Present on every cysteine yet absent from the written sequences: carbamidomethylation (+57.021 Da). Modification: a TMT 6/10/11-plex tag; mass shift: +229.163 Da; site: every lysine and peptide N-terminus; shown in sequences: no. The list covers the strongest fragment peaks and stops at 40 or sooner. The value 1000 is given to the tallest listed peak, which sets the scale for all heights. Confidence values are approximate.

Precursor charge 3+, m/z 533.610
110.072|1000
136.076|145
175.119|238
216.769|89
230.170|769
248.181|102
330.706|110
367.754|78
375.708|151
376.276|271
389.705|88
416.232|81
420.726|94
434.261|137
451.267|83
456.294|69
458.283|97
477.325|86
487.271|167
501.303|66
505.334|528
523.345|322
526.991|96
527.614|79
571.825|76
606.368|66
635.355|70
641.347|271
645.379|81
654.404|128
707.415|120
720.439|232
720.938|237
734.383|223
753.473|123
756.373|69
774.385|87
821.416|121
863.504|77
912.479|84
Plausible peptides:
- AGEPGHSPADYLR, probability 99%
PTMs: only the fixed ones
Monoisotopic mass: 1597.8052 Da
Matched intensity: 44%
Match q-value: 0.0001
Protein's organism: Rattus norvegicus
Order not fixed by the main ion series: A1-E3, P4-G5, P8-D10, Y11-L12
Marked peaks:
110.072|1000 [imm H]
136.076|145 [imm Y]
175.119|238 [y1]
216.769|89 [none]
230.170|769 [intact tag]
248.181|102 [none]
330.706|110 [none]
367.754|78 [none]
375.708|151 [none]
376.276|271 [none]
389.705|88 [b6^2]
416.232|81 [none]
420.726|94 [none]
434.261|137 [none]
451.267|83 [y3]
456.294|69 [none]
458.283|97 [none]
477.325|86 [none]
487.271|167 [b3]
501.303|66 [none]
505.334|528 [none]
523.345|322 [none]
526.991|96 [none]
527.614|79 [none]
571.825|76 [none]
606.368|66 [none]
635.355|70 [none]
641.347|271 [b5]
645.379|81 [none]
654.404|128 [none]
707.415|120 [none]
720.439|232 [none]
720.938|237 [none]
734.383|223 [y6]
753.473|123 [none]
756.373|69 [none]
774.385|87 [none]
821.416|121 [y7]
863.504|77 [none]
912.479|84 [none]
Probably mixed in: EVPVVHTETK (3+, m/z 532.98): 376.276 -> y1 | 458.283 -> b2 | 477.325 -> y2 | 606.368 -> y3 | 654.404 -> b4 | 707.415 -> y4 | 753.473 -> b5

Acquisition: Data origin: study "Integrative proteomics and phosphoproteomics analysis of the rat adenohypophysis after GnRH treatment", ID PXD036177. Sampled organism(s): Rattus norvegicus. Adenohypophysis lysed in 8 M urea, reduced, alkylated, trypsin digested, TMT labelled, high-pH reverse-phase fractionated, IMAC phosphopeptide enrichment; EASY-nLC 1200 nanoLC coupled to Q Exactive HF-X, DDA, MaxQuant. Experimental condition: material: adenohypophysis; multiplexed conditions: negative control and GnRH (gonadorelin) treated. Digestion of the proteins employed trypsin. The experiment used HCD for fragmentation.